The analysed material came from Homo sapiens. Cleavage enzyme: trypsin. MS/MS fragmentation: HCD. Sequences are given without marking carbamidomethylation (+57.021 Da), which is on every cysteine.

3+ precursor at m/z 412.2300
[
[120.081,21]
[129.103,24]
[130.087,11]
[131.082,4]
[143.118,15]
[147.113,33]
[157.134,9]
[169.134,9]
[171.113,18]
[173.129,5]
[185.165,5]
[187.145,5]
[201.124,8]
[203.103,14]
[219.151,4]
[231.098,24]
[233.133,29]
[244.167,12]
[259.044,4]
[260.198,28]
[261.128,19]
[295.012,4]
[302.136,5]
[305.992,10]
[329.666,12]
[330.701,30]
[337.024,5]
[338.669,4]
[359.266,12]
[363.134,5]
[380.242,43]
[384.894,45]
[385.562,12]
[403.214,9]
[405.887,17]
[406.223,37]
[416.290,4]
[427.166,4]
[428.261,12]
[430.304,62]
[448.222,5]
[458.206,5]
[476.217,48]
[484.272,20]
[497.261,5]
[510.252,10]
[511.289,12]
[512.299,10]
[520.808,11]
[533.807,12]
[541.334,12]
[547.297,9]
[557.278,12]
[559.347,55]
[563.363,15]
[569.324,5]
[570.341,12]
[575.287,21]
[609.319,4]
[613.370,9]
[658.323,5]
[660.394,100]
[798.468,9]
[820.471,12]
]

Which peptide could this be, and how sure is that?
M[Oxidation]LSAGVTEAVLK, probability 0.99

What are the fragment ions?
660.39 (y6); 430.30 (y4); 559.35 (y5); 476.22 (b5); 406.22 (precursor-H2O^3); 147.11 (y1); 330.70 (y6^2); 233.13 (a2); 260.20 (y2); 129.10 (y1-H2O); 231.10 (int TE); 575.29 (b6); 261.13 (b2); 171.11 (int AV); 143.12 (int AV-CO); 203.10 (int TE-CO); 359.27 (y3); 541.33 (y5-H2O); 511.29 (b6-CH4SO); 557.28 (b6-H2O); 130.09 (y1-NH3); 798.47 (y8-H2O); 201.12 (int LS); 448.22 (a5); 302.14 (int TEA); 658.32 (b7-H2O); 173.13 (int LS-CO); 458.21 (b5-H2O)

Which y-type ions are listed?
y1, y2, y3, y4, y5 and y6.

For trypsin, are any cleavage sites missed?
None were missed.

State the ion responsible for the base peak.
m/z 660.394: y6, the last 6 residues (TEAVLK), charge 1+.